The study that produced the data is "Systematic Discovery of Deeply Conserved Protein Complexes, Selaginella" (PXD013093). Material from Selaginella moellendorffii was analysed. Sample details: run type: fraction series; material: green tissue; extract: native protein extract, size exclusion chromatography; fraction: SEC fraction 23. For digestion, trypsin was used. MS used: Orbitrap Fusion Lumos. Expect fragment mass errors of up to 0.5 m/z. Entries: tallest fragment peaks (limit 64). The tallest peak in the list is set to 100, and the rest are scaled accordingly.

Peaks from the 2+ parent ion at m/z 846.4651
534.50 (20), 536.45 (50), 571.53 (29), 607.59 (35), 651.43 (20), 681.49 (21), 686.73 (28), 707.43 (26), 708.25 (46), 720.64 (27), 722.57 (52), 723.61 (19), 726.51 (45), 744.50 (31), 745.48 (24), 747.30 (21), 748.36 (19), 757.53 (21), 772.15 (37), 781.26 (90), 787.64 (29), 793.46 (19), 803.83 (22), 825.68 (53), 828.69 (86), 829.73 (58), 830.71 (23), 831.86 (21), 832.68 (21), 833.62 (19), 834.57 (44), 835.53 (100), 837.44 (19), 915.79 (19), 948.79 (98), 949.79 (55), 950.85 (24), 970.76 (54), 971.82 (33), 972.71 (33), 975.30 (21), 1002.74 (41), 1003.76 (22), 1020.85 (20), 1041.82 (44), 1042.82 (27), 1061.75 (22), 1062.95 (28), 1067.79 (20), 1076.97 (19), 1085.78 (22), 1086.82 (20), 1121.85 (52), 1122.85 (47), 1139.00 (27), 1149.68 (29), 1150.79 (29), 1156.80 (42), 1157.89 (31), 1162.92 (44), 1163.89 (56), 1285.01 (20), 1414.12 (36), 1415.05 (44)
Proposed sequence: VISSAITGGAIATAAEFL (prob. 70%); else other (prob. 30%)
Neutral mass: 1690.916 Da
Labelled peaks: 651.43 y6+ | 722.57 y7+ | 835.53 y8+ | 1020.85 y11+ | 1121.85 y12+ | 571.53 b6+ | 970.76 b11+ | 1041.82 b12+ | 1285.01 b15+ | 1414.12 b16+ | 723.61 y7+ isotope | 971.82 b11+ isotope | 1042.82 b12+ isotope